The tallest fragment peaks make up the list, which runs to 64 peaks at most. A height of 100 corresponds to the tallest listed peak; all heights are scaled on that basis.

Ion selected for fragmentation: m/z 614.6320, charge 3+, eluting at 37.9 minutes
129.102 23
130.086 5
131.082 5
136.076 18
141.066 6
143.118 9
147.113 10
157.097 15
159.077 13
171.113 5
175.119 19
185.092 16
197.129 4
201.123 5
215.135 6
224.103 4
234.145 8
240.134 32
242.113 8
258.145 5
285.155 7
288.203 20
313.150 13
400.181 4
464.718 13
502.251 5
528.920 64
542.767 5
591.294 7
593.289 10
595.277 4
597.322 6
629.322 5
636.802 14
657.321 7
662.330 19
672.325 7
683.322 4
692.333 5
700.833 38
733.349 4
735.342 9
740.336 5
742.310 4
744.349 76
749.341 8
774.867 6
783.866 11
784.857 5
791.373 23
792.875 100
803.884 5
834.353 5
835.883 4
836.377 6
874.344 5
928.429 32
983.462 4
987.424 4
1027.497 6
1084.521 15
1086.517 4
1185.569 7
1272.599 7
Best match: ASVPSGASTGVHEAC(+71.04)ELR
Posterior probability: 75%
Observed mass: 1840.874 Da
Peak labels: 175.12 [y1 +R]; 288.20 [y2 +L]; 591.29 [y4 +C(+71.04)E]; 662.33 [y5 +A]; 791.37 [y6 +E]; 928.43 [y7 +H]; 464.72 [y7 2+]; 1027.50 [y8 +V]; 1084.52 [y9 +G]; 542.77 [y9 2+]; 1185.57 [y10 +T]; 593.29 [y10 2+]; 1272.60 [y11 +S]; 636.80 [y11 2+]; 672.33 [y12 2+ +A]; 700.83 [y13 2+ +G]; 744.35 [y14 2+ +S]; 792.88 [y15 2+ +P]; 528.92 [y15 3+]; 159.08 [b2 +AS]; 258.15 [b3 +V]; 657.32 [b8]; 735.34 [y14-H2O 2+]; 783.87 [y15-H2O 2+]; 141.07 [b2-H2O]; 240.13 [b3-H2O]; 131.08 [a2]; 629.32 [a8]; 129.10 [GV-CO internal]; 157.10 [GV internal]; 185.09 [PS internal]; 197.13 [VP internal]; 224.10 [PSG-H2O internal]; 242.11 [PSG internal]; 313.15 [PSGA internal]; 400.18 [PSGAS internal]

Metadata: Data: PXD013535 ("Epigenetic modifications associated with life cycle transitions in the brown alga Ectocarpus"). This sample is of Ectocarpus siliculosus origin. Sample conditions: strain: Ec32; material: histones from isolated nuclei; extract: acid-extracted histones, SDS-PAGE gel band, protease digest. Enzyme: trypsin. The measurements used Q Exactive HF-X as the mass spectrometer and HCD for fragmentation.